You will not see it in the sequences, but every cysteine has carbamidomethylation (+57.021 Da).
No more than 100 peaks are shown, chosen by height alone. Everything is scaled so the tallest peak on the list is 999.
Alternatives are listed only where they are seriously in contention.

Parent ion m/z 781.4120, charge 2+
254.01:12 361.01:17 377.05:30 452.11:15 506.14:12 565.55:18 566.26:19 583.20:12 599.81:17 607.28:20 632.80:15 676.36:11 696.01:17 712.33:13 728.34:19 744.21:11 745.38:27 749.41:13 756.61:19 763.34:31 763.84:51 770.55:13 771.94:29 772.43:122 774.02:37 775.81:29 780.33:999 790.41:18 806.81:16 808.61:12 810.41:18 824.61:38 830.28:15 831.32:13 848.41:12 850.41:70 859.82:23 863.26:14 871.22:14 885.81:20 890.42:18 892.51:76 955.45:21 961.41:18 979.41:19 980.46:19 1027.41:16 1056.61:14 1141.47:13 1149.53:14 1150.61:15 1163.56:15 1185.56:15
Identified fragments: 377.05 is y3 | 506.14 is y4 | 583.20 is b6 | 607.28 is y5 | 712.33 is b7 | 772.43 is precursor-18^2 | 850.41 is y7 | 955.45 is b9 | 961.41 is y8-18 | 979.41 is y8 | 1056.61 is b10 | 1163.56 is y10 | 1185.56 is b11
Leading candidate: EGLVAIEGWTETTR [0.90]
Monoisotopic mass: 1560.7784 Da
Error: +19.9 ppm
Share of listed intensity explained: 17%
Bonds covered: 6 of 13
Source protein: 1-(5-phosphoribosyl)-5-[(5-phosphoribosylamino)methylideneamino] imidazole-4-carboxamide isomerase (hisA, S7VE20)
Location: 132-145
Organism: Desulfococcus multivorans
Residues the ladder does not order: E1-V4, A5-I6, G8-W9, T12-R14

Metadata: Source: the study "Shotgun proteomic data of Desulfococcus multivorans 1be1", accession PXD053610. Taxon: Desulfococcus multivorans DSM 2059. Recorded for this sample: strain: 1be1 (DSM 2059); material: cells; extract: whole-cell lysate, tryptic digest (soluble proteins, shotgun). Proteins were digested with trypsin. Instrument for these spectra: Bruker Daltonics amaZon series. MS2 resolution: low (0.5 m/z tolerance).